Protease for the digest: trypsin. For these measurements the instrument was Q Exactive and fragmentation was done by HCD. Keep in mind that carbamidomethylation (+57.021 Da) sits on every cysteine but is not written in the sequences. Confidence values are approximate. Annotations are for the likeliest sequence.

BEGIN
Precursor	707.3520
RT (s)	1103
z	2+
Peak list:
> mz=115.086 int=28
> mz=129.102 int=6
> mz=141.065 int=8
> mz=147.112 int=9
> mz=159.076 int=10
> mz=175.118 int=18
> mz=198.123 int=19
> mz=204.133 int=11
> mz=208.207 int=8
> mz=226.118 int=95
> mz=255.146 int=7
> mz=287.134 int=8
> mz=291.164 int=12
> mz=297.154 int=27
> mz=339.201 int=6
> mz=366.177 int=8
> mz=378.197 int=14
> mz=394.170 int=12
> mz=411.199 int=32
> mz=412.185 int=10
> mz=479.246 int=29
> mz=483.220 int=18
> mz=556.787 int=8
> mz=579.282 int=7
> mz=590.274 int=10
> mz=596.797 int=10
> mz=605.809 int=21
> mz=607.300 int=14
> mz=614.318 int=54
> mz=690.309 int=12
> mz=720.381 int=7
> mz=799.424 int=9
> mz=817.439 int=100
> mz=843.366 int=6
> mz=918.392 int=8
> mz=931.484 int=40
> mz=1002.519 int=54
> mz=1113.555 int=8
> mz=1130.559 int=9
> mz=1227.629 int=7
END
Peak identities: 147.11 = y_1, 204.13 = y_2, 291.16 = y_3, 378.20 = y_4, 479.25 = y_5, 607.30 = y_6, 720.38 = y_7, 817.44 = y_8, 931.48 = y_9, 1002.52 = y_10, 1227.63 = y_12, 614.32 = y_12^2+, 412.19 = b_4, 483.22 = b_5, 129.10 = y_1-H2O, 590.27 = y_6-NH3, 799.42 = y_8-H2O, 1113.56 = y_11-NH3, 556.79 = y_11-H2O^2+, 605.81 = y_12-NH3^2+, 394.17 = b_4-H2O, 159.08 = a_2, 198.12 = internal-PQ-CO, 226.12 = internal-PQ, 297.15 = internal-PQA, 339.20 = internal-PLQ, 411.20 = internal-PQAN
First choice: ADPQANPLQTSSGK
Est. probability: 99%
Other contenders: none in contention
PTMs: none
Chemical formula: C58H96N18O23
Theoretical neutral mass: 1412.6896 Da
Precursor mass error: -0.1 ppm
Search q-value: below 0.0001
Residues the ladder does not order: A1-D2, P3-Q4